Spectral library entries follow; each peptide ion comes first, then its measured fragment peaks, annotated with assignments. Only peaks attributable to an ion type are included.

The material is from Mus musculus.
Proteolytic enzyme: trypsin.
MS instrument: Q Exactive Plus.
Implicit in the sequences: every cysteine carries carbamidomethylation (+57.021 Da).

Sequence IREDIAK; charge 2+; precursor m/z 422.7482
mz:84.081, intensity:55, annotation:Imm-K-NH3; mz:86.097, intensity:36, annotation:Imm-L/I; mz:101.107, intensity:2, annotation:Imm-K;
mz:112.087, intensity:4, annotation:Imm-R-NH3; mz:129.102, intensity:70, annotation:y1-H2O; mz:130.086, intensity:54, annotation:y1-NH3;
mz:147.113, intensity:71, annotation:y1; mz:200.140, intensity:8, annotation:y2-H2O; mz:201.123, intensity:2, annotation:y2-NH3;
mz:218.150, intensity:25, annotation:y2; mz:253.165, intensity:7, annotation:b2-NH3; mz:257.635, intensity:5, annotation:b4^2;
mz:270.192, intensity:2, annotation:b2; mz:331.233, intensity:15, annotation:y3; mz:414.236, intensity:2, annotation:p-NH3^2;
mz:497.233, intensity:2, annotation:b4-NH3; mz:514.261, intensity:100, annotation:b4; mz:575.304, intensity:2, annotation:y5;
mz:599.354, intensity:2, annotation:a5; mz:627.346, intensity:46, annotation:b5; mz:670.386, intensity:16, annotation:a6;
mz:698.382, intensity:35, annotation:b6
Match probability: 95%

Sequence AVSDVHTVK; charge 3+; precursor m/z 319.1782
mz:72.081, intensity:100, annotation:Imm-V; mz:84.081, intensity:26, annotation:Imm-K-NH3; mz:88.040, intensity:3, annotation:Imm-D;
mz:110.072, intensity:16, annotation:Imm-H; mz:129.102, intensity:19, annotation:y1-H2O; mz:130.086, intensity:14, annotation:y1-NH3;
mz:143.118, intensity:62, annotation:a2; mz:147.113, intensity:18, annotation:y1; mz:171.113, intensity:9, annotation:b2;
mz:175.071, intensity:7, annotation:internal-SD-CO; mz:187.108, intensity:4, annotation:internal-VS; mz:203.066, intensity:8, annotation:internal-SD;
mz:237.134, intensity:5, annotation:internal-VH; mz:239.113, intensity:8, annotation:internal-HT; mz:242.648, intensity:4, annotation:y4^2;
mz:292.181, intensity:8, annotation:y5^2; mz:338.182, intensity:6, annotation:internal-VHT; mz:347.228, intensity:9, annotation:y3;
mz:349.694, intensity:5, annotation:y6^2; mz:393.212, intensity:9, annotation:y7^2; mz:439.192, intensity:3, annotation:internal-SDVH;
mz:466.278, intensity:5, annotation:y4-H2O; mz:484.287, intensity:11, annotation:y4; mz:583.355, intensity:7, annotation:y5;
mz:698.384, intensity:5, annotation:y6; mz:785.410, intensity:4, annotation:y7
Match probability: 99%

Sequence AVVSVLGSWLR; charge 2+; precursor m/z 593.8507
mz:86.097, intensity:60, annotation:Imm-L/I; mz:143.117, intensity:68, annotation:a2; mz:159.092, intensity:7, annotation:Imm-W;
mz:159.113, intensity:7, annotation:internal-VS-CO; mz:171.112, intensity:90, annotation:b2; mz:175.118, intensity:30, annotation:y1;
mz:187.107, intensity:22, annotation:internal-VS; mz:270.181, intensity:13, annotation:b3; mz:271.175, intensity:4, annotation:y2-NH3;
mz:339.202, intensity:46, annotation:b4-H2O; mz:357.213, intensity:14, annotation:b4; mz:438.271, intensity:6, annotation:b5-H2O;
mz:456.284, intensity:4, annotation:b5; mz:561.316, intensity:14, annotation:y4; mz:618.334, intensity:92, annotation:y5;
mz:731.417, intensity:100, annotation:y6; mz:830.487, intensity:33, annotation:y7; mz:917.516, intensity:99, annotation:y8;
mz:1016.583, intensity:36, annotation:y9
Match probability: 99%

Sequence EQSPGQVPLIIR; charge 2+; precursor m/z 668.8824
mz:102.055, intensity:10, annotation:a1; mz:175.119, intensity:15, annotation:y1; mz:216.097, intensity:44, annotation:internal-QS;
mz:240.097, intensity:40, annotation:b2-H2O; mz:241.081, intensity:9, annotation:b2-NH3; mz:258.107, intensity:16, annotation:b2;
mz:283.139, intensity:29, annotation:internal-PGQ; mz:288.203, intensity:9, annotation:y2; mz:327.129, intensity:14, annotation:b3-H2O;
mz:370.172, intensity:8, annotation:internal-QSPG; mz:382.208, intensity:11, annotation:internal-PGQV; mz:496.814, intensity:20, annotation:y9^2;
mz:611.422, intensity:100, annotation:y5; mz:710.491, intensity:30, annotation:y6; mz:838.544, intensity:14, annotation:y7;
mz:895.570, intensity:27, annotation:y8; mz:992.623, intensity:72, annotation:y9; mz:1079.653, intensity:37, annotation:y10
Match probability: 99%

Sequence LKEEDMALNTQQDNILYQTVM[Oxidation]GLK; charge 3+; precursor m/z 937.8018
mz:216.097, intensity:39, annotation:internal-NT; mz:230.112, intensity:9, annotation:internal-TQ; mz:317.218, intensity:24, annotation:y3;
mz:329.181, intensity:32, annotation:internal-LNT; mz:358.135, intensity:9, annotation:internal-QDN; mz:400.257, intensity:11, annotation:y4-CH4SO;
mz:464.254, intensity:35, annotation:y4; mz:563.321, intensity:12, annotation:y5; mz:600.372, intensity:8, annotation:y6-CH4SO;
mz:615.295, intensity:9, annotation:b5; mz:664.370, intensity:38, annotation:y6; mz:728.432, intensity:9, annotation:y7-CH4SO;
mz:746.335, intensity:11, annotation:b6; mz:792.429, intensity:32, annotation:y7; mz:817.373, intensity:44, annotation:b7;
mz:891.497, intensity:54, annotation:y8-CH4SO; mz:930.459, intensity:35, annotation:b8; mz:955.492, intensity:100, annotation:y8;
mz:1004.574, intensity:43, annotation:y9-CH4SO; mz:1044.506, intensity:20, annotation:b9; mz:1068.578, intensity:92, annotation:y9;
mz:1273.593, intensity:8, annotation:b11; mz:1295.700, intensity:8, annotation:y11; mz:1410.714, intensity:10, annotation:y12
Match probability: 99%